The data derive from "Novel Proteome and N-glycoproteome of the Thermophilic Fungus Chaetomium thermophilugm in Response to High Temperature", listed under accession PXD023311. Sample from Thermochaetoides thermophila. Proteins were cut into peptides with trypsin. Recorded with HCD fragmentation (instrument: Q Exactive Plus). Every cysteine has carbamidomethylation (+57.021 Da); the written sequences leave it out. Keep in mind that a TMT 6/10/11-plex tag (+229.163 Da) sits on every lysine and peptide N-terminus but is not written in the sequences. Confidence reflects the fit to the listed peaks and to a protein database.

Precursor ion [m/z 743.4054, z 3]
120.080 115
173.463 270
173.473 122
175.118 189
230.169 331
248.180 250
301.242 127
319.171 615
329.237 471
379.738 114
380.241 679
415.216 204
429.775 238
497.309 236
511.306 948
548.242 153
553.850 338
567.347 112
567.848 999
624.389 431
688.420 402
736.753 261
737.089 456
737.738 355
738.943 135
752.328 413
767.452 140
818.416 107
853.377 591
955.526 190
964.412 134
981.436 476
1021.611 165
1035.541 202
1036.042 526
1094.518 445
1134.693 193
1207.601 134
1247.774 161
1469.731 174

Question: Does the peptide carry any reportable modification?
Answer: Yes, the peptide bears deamidation on N14.

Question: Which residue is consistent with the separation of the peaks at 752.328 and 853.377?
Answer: That is a gap of 101.049, so it matches threonine (T) (residue mass 101.048).

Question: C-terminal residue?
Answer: The residue is arginine (R).

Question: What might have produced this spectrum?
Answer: GKDVYIIQTGFGGN[Deamidated]GSR
Probability correct: 0.98

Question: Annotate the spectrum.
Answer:
175.118  y1 +R
319.171  y3 +GS
548.242  y6 +GGN[Deamidated]
752.328  y8 +GF
853.377  y9 +T
981.436  y10 +Q
1094.518  y11 +I
1207.601  y12 +I
1469.731  y14 +VY
380.241  b3++ +GKD
429.775  b4++ +V
1021.611  b5 +Y
511.306  b5++
1134.693  b6 +I
567.848  b6++
1247.774  b7 +I
624.389  b7++
688.420  b8++ +Q
738.943  b9++ +T
767.452  b10++ +G
955.526  b14++
964.412  y10-NH3
120.080  immonium F
230.169  intact tag

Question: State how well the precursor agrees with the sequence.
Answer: The expected m/z is 743.4074, making the error -2.6 ppm.

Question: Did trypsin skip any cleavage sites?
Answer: The enzyme failed to cut after K2, giving a count of 1.

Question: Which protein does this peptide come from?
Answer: ribose-phosphate diphosphokinase (CTHT_0004740, G0RXY6, Chaetomium thermophilum), residues 51 to 67.